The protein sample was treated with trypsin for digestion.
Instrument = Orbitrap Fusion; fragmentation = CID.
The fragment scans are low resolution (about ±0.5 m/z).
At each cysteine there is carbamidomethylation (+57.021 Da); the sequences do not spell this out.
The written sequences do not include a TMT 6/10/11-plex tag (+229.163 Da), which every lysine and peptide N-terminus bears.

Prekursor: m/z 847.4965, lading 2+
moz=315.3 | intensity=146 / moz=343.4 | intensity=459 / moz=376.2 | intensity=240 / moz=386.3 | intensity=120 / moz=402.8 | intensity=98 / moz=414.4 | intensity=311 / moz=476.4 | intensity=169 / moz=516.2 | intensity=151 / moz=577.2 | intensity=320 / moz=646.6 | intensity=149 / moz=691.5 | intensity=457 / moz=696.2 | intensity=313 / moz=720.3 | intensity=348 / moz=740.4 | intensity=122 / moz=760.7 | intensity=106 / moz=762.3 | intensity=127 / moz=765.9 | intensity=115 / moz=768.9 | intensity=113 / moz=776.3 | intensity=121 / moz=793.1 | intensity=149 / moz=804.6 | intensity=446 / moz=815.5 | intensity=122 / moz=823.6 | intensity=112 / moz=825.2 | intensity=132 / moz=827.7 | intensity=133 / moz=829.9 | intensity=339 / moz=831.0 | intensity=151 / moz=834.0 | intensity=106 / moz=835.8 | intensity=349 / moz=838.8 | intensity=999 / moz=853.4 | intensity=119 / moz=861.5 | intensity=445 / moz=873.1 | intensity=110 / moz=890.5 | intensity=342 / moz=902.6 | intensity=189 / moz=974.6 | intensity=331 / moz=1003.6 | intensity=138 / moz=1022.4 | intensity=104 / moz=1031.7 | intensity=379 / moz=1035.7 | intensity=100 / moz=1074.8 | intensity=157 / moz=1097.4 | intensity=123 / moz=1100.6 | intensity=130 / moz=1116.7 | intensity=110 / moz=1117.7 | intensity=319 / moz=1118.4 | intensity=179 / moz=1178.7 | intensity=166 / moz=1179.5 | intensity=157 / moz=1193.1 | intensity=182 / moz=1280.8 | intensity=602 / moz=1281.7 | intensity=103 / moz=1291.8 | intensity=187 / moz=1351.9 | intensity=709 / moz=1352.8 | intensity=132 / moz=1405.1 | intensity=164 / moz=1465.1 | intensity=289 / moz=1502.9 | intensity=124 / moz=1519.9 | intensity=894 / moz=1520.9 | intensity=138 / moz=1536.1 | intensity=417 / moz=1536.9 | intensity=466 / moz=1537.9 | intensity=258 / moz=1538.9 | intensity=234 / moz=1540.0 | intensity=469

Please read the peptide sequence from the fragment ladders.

The neutral mass of the precursor (m/z 847.4965, 2+) is 1692.978 Da.

Take water plus a proton (19.018) as the start and read the y series from the C-terminus:
y? 720.3: +701.3 = residues left unassigned
y? 890.5: +170.2 = maybe A + V, or G + L/I; order not shown
y? 1003.6: +113.1 = L/I
y? 1117.7: +114.1 = N
y? 1280.8: +163.1 = Y
y? 1351.9: +71.1 = A
Gap from the last y ion to MH+: 342.1 = L/I with the terminal +229.16

The b ions, taken from the N-terminus, build up from a proton (1.007):
b1 343.4: +342.4 = L/I with the terminal +229.16
b2 414.4: +71.0 = A
b4 691.5: +277.1 = maybe N + Y; order not shown
b5 804.6: +113.1 = L/I
b6 861.5: +56.9 = G
b7 974.6: +113.1 = L/I
b8 1031.7: +57.1 = G
b9 1178.7: +147.0 = F
b10 1291.8: +113.1 = L/I
b12 1519.9: +228.1 = maybe D + L/I, or E + V, or M + P, or N + N; order not shown
Gap between the last b ion and the whole peptide (MH+, less water): 156.1 = R

Combined: LAYNLGLGFL[gap 228.1]R. These steps give only the mass of each gap. Mass does not tell L from I, so L stands for either.

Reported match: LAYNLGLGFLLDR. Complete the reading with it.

The gap of 228.1 is LD, calculated 228.111.
Whole peptide: calculated 1692.977 Da, measured 1692.978.

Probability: 99%
Peak labels: 720.3 (y6), 890.5 (y8), 1003.6 (y9), 1117.7 (y10), 1280.8 (y11), 1351.9 (y12), 343.4 (b1), 414.4 (b2), 691.5 (b4), 804.6 (b5), 861.5 (b6), 974.6 (b7), 1031.7 (b8), 1178.7 (b9), 1291.8 (b10), 1519.9 (b12), 1100.6 (y10-NH3), 1502.9 (b12-NH3), 315.3 (a1), 386.3 (a2), 838.8 (precursor-H2O++), 1281.7 (y11 isotope), 1352.8 (y12 isotope), 1520.9 (b12 isotope)